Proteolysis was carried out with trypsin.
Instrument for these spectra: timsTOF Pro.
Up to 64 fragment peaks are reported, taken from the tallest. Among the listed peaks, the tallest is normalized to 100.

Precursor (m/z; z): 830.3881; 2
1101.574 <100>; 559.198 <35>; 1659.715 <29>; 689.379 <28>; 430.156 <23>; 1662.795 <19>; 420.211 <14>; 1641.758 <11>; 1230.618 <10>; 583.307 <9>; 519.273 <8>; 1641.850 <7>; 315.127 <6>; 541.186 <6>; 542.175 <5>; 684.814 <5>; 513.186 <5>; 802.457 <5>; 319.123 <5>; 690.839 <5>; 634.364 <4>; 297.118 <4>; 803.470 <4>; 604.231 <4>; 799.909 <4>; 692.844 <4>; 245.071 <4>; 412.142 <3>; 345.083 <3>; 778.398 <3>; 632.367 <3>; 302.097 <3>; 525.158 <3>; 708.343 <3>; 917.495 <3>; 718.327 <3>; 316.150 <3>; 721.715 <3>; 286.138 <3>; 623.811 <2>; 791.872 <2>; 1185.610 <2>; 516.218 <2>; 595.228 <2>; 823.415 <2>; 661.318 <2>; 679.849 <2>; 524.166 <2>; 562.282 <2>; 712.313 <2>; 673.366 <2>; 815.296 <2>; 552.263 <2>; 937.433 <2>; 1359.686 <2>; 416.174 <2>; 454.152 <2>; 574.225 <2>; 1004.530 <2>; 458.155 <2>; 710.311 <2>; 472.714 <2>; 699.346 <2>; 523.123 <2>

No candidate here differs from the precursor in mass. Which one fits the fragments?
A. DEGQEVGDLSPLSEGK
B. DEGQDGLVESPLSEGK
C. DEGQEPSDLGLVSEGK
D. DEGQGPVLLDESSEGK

Answer: C
Matched ions (b and y): 8 for A, 6 for B, 14 for C and 6 for D.

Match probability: 99%
Assigned peaks:
286.138: internal DLG
297.118: internal EGQ-H2O
302.097: b3
315.127: internal EGQ
316.150: y3-NH3
412.142: b4-H2O
420.211: y4
430.156: b4
519.273: y5
541.186: b5-H2O
542.175: b5-NH3
559.198: b5
583.307: internal PSDLGL
632.367: y6
679.849: y13^2+
689.379: y7
699.346: y14-H2O^2+
708.343: y14^2+
802.457: y8
917.495: y9
1004.530: y10
1101.574: y11
1230.618: y12